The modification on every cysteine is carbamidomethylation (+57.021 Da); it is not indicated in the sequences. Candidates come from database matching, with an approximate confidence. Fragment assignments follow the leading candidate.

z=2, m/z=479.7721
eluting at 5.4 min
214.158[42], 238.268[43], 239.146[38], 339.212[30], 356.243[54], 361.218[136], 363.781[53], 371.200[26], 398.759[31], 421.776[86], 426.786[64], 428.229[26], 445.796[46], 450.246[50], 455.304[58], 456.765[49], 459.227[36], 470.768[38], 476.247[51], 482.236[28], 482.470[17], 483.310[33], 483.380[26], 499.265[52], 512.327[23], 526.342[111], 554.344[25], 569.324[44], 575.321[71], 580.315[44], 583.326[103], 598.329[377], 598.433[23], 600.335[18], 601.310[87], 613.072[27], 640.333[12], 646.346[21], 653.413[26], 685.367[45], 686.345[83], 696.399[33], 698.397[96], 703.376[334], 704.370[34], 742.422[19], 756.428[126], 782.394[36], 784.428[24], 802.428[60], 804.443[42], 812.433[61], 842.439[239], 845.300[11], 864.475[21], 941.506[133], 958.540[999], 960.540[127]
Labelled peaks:
361.218  y3
476.247  y4
575.321  y5
646.346  y6
703.376  y7
483.310  b5
598.329  b6
784.428  b8
459.227  y4-17
685.367  y7-18
686.345  y7-17
842.439  y8-17
239.146  b2-17
580.315  b6-18
470.768  parent-18^2
958.540  parent
ID: VRGAVDVSR (99%)
Modifications: none
Molecular formula: C39H71N15O13
Precursor mass error: -6.2 ppm
Bonds covered: 6 of 8
Order not fixed by the main ion series: V1-R2, V7-S8

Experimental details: Digested with trypsin. MS instrument: timsTOF Pro.